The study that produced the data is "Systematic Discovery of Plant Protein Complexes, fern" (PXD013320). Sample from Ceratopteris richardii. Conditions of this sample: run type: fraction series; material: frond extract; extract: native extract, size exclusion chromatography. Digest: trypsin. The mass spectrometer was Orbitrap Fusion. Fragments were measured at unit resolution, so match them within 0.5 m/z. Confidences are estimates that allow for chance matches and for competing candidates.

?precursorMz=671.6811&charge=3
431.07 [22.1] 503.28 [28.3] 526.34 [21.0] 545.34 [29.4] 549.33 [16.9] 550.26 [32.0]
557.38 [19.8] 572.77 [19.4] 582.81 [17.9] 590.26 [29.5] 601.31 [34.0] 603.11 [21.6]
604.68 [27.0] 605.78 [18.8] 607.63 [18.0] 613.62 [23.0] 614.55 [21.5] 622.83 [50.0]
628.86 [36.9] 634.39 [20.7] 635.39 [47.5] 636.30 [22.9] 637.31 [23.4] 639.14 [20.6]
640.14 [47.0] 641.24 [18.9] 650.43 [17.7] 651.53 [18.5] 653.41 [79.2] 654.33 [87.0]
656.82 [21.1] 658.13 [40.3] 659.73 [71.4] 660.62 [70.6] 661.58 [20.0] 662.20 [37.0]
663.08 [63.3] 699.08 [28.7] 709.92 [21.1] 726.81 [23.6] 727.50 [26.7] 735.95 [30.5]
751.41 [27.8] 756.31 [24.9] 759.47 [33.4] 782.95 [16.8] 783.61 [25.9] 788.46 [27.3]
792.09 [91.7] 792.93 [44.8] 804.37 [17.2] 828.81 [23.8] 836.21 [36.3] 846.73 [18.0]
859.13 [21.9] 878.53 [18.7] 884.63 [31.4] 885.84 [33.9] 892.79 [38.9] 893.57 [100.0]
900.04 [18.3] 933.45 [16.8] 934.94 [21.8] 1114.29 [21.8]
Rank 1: DIDSPFKPPEVDGINITR
Estimated probability: 0.90
Mods: none
Formula: C89H141N23O30
Monoisotopic mass: 2012.0215 Da
Share of listed intensity explained: 12%
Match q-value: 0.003
Protein match: Diphosphomevalonate decarboxylase (KP509_03G050200, A0A8T2V3X2)
Taxon: Ceratopteris richardii
Residues the ladder does not order: D1-I2, D3-S4, P5-V11, D12-I14, N15-R18
Fragment ions:
- 792.09: y14(2+)
- 892.79: y16(2+)
- 503.28: y4
- 788.46: y7
- 613.62: b11(2+)
- 431.07: b4
- 557.38: y10(2+) or y15(3+)